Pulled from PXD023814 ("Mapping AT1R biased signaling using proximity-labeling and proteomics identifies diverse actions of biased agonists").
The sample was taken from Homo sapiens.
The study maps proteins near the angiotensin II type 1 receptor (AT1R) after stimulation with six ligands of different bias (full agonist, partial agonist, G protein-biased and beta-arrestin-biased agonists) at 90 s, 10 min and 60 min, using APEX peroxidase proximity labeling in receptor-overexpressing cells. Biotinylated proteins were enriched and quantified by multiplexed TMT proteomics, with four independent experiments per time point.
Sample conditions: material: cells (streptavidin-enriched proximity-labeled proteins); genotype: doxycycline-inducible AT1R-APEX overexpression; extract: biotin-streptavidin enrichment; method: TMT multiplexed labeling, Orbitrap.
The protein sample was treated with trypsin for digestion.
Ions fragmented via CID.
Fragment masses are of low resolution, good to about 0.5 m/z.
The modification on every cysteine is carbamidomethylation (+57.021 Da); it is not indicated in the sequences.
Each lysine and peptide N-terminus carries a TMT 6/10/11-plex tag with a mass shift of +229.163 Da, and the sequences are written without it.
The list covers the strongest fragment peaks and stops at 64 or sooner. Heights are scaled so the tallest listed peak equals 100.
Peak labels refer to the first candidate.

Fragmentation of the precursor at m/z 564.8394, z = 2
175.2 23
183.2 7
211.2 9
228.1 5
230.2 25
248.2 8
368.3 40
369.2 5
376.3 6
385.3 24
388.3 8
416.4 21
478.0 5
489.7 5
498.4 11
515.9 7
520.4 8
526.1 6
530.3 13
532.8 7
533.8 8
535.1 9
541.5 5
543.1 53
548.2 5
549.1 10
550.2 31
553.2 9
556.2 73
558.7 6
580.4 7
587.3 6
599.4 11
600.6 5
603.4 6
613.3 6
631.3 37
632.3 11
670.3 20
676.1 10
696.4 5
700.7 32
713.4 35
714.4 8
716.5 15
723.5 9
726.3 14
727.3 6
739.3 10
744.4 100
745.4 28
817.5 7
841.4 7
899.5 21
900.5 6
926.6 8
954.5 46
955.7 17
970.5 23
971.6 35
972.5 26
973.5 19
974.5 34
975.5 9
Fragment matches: 175.2 is y1 +R, 385.3 is y3 +PL, 498.4 is y4 +I, 599.4 is y5 +T, 713.4 is y6 +N, 416.4 is b1 +W, 530.3 is b2 +N, 631.3 is b3 +T, 744.4 is b4 +I, 841.4 is b5 +P, 954.5 is b6 +L, 368.3 is y3-NH3, 696.4 is y6-NH3, 613.3 is b3-H2O, 726.3 is b4-H2O, 388.3 is a1, 603.4 is a3, 716.5 is a4, 926.6 is a6, 556.2 is parent-H2O++, 369.2 is y3-NH3 isotope, 600.6 is y5 isotope, 632.3 is b3 isotope, 714.4 is y6 isotope, 745.4 is b4 isotope, 955.7 is b6 isotope
Top candidate: WNTIPLR
Probability: 99%
PTMs: only the fixed ones
Molecular formula: C50[13C]4H86N13[15N]O12
Explained intensity: 53%
Backbone bonds with an ion: 6 of 6
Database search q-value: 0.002
Protein match: Inactive tyrosine-protein kinase PEAK1 (PEAK1, Q9H792)
Organism: Homo sapiens
Neutral mass: 1127.664 Da